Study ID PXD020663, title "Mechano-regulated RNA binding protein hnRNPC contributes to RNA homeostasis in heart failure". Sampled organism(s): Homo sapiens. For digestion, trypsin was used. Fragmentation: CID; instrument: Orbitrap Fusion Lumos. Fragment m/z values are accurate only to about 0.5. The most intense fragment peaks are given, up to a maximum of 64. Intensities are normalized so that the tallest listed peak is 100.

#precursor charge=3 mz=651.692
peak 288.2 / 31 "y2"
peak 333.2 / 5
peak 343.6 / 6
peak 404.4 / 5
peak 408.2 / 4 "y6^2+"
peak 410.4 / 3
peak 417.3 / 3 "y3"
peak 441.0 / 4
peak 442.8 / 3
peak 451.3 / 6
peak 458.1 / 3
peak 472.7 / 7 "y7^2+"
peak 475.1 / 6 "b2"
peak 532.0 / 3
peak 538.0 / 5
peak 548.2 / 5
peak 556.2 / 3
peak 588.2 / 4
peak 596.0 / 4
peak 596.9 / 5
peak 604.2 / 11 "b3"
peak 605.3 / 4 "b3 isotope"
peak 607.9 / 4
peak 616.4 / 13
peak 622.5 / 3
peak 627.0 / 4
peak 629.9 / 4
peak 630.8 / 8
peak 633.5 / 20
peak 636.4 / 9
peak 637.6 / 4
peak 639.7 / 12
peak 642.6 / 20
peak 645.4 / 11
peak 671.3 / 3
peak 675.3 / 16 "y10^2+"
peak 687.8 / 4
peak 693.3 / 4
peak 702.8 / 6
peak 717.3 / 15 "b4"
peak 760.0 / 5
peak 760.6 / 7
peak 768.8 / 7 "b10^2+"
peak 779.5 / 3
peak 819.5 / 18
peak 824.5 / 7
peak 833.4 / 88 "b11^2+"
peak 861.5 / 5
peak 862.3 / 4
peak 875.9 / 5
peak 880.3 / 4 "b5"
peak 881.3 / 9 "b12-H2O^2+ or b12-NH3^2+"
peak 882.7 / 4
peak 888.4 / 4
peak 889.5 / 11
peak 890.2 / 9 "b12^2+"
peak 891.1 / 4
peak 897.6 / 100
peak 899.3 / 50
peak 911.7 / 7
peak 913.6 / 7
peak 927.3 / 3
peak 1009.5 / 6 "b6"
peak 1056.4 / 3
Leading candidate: [+304.2071]-VAELYEEELRELR, almost certain
Modifications: a TMTpro tag on the N-terminus
Calculated mass: 1952.0539 Da
Explained intensity: 33%
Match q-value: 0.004
Organism: Homo sapiens
Precursor neutral mass: 1952.054 Da